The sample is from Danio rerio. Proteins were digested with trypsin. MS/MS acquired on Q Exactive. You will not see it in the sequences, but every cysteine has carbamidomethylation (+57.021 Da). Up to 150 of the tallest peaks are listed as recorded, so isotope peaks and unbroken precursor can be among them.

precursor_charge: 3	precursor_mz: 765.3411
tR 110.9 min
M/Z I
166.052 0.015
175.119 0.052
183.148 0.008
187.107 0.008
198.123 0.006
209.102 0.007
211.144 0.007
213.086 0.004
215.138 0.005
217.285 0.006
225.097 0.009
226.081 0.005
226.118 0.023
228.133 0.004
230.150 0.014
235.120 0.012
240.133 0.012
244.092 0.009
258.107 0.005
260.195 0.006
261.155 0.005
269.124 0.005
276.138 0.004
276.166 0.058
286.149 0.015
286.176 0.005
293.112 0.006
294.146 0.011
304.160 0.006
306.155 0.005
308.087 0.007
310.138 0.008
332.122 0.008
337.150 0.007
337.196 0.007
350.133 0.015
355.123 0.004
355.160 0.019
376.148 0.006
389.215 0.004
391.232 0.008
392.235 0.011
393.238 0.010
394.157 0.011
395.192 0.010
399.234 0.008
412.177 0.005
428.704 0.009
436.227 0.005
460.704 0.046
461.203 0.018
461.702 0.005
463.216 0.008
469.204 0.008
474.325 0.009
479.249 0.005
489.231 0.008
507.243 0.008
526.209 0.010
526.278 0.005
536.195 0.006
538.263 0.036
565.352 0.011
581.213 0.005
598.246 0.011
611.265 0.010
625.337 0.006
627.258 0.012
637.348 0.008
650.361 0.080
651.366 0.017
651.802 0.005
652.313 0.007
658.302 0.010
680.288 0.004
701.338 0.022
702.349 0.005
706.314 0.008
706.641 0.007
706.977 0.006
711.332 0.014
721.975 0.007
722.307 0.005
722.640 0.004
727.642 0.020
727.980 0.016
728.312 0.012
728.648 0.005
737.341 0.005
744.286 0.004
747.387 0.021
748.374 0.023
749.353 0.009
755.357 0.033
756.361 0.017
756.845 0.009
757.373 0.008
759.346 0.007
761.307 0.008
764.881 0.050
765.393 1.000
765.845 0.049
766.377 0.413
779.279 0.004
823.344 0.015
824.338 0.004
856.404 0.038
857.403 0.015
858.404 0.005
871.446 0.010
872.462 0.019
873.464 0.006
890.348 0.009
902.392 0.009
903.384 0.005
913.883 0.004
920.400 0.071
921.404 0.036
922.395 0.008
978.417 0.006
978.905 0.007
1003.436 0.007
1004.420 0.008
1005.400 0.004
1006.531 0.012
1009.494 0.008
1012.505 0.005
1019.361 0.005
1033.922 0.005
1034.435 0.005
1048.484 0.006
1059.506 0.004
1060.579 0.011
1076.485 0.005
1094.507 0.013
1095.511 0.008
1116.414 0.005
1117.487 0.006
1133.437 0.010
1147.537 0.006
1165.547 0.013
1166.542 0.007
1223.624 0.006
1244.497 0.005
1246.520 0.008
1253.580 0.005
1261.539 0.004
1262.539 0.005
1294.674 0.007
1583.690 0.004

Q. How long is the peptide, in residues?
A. 19 residues in total.

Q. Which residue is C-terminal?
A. Methionine, written M.

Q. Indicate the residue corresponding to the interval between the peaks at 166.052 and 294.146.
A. Here the gap is 128.094, a match for lysine (K) with its residue mass of 128.095.

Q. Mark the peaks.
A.
m/z 166.052: y1 +M[Oxidation]
m/z 294.146: y2 +K
m/z 395.192: y3 +T
m/z 611.265: y5 +SE
m/z 823.344: y7 +PD
m/z 412.177: y7^2
m/z 920.400: y8 +P
m/z 460.704: y8^2
m/z 1048.484: y9 +K
m/z 1583.690: y13
m/z 913.883: y15^2 +NE
m/z 978.417: y16^2 +E
m/z 727.642: y18^3 +PQ
m/z 211.144: b2 +IP
m/z 711.332: b6
m/z 1003.436: b8 +YE
m/z 1117.487: b9 +N
m/z 1246.520: b10 +E
m/z 230.150: y2-CH4SO
m/z 276.138: y2-H2O
m/z 856.404: y8-CH4SO
m/z 902.392: y8-H2O
m/z 903.384: y8-NH3
m/z 428.704: y8-CH4SO^2
m/z 1033.922: y17-NH3^2
m/z 183.148: a2
m/z 759.346: precursor-H2O^3
m/z 310.138: internal PPD
m/z 337.150: internal PQE-H2O
m/z 355.160: internal PQE
m/z 469.204: internal PQEN
m/z 526.209: internal PPDSE
m/z 536.195: internal ENEY
m/z 598.246: internal PQENE
m/z 627.258: internal PPDSET
m/z 658.302: internal PDSETK
m/z 761.307: internal PQENEY
m/z 461.203: y8^2+i
m/z 461.702: y8^2+2i
m/z 727.980: y18^3+i
m/z 728.312: y18^3+2i
m/z 728.648: y18^3+3i
m/z 857.403: y8-CH4SO+i
m/z 858.404: y8-CH4SO+2i
m/z 921.404: y8+i

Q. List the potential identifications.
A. IPQENEYENEKPPDSETKM[Oxidation]
Match confidence: confident